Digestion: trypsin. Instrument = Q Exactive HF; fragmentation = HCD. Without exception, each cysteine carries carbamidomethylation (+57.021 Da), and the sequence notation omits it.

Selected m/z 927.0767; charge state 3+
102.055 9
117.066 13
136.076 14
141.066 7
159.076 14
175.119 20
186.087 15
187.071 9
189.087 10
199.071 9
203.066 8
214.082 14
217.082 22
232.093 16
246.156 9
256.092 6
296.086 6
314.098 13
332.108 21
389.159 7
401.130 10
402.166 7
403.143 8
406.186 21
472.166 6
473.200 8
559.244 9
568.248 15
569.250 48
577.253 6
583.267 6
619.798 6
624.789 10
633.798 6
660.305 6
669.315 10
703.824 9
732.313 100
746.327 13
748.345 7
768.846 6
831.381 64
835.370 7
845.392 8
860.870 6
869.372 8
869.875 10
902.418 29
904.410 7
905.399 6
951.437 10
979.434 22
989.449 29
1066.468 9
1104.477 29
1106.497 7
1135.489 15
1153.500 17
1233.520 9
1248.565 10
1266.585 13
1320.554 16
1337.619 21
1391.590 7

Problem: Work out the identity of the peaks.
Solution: 732.313 y5, 831.381 y6, 569.250 y4, 1104.477 y9, 902.418 y7, 989.449 y8, 217.082 SE internal, 406.186 y3, 332.108 SED internal, 175.119 y1, 1320.554 y11, 136.076 imm(Y), 159.076 SA internal, 314.098 SED-H2O internal, 189.087 b2, 246.156 y2, 102.055 imm(E), 1233.520 y10, 199.071 SE-H2O internal, 403.143 EDSA internal, 203.066 DS internal, 389.159 y3-NH3, 141.066 SA-H2O internal, 835.370 y22+++

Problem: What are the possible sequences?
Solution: TSSSTAYMELSSLTSEDSAVYYCAR, probability 99%